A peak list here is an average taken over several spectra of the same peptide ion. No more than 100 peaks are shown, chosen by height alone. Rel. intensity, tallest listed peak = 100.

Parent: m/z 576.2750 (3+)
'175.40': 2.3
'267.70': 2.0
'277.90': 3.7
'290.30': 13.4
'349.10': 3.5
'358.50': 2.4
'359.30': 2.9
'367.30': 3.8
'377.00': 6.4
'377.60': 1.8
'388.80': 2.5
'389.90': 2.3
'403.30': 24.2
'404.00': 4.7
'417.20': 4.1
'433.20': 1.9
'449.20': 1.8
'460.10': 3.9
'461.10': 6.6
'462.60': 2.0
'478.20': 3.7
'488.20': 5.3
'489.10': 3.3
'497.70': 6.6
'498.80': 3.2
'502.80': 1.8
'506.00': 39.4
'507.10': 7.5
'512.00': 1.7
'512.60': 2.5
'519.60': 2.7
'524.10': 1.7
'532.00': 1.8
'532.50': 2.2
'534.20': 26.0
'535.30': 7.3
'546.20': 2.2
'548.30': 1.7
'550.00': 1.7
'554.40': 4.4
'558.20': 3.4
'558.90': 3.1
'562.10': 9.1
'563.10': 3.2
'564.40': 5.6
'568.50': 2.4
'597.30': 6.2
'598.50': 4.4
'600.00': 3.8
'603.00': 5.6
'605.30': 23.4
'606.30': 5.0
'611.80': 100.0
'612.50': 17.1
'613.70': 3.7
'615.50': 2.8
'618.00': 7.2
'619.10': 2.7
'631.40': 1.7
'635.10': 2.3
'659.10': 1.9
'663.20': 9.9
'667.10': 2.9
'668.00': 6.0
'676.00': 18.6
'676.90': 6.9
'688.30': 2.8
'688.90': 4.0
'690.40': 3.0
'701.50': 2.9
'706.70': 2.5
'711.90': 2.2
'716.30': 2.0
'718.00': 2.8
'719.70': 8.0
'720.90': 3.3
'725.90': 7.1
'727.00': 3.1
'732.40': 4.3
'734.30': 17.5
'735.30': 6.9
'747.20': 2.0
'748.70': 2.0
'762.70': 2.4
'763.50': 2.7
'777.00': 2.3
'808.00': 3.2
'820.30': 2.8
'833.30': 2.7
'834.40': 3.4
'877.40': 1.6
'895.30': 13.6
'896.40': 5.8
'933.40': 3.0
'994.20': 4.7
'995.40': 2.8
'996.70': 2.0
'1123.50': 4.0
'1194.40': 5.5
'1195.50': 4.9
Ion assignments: 290.30 y2+ +DR; 403.30 y3+ +L; 534.20 y4+ +M; 605.30 y5+ +A; 611.80 y10++; 676.00 y11++ +E; 377.00 b4+; 506.00 b5+ +E; 732.40 b7+ +PE; 895.30 b8+ +Y; 562.10 b10++ +VQ; 663.20 b12++ +AM; 719.70 b13++ +L; 507.10 b5+ iso1; 535.30 y4+ iso1; 606.30 y5+ iso1; 896.40 b8+ iso1
Suggested sequence: GGYVEPEYVQAMLDR
Match confidence: 0.99
Runners-up: none found
Elemental formula: C76H115N19O25S
Intensity explained: 51%
Cleavages seen: 8 of 14
Protein: PTS system mannitol-specific EIICBA component (mtlA, P00550)
Residues: 524-538
Taxon: Escherichia coli

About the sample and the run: Sample organism: Escherichia coli. How were the ions fragmented? By CID. Low-resolution MS/MS; allow 0.5 m/z on fragment masses.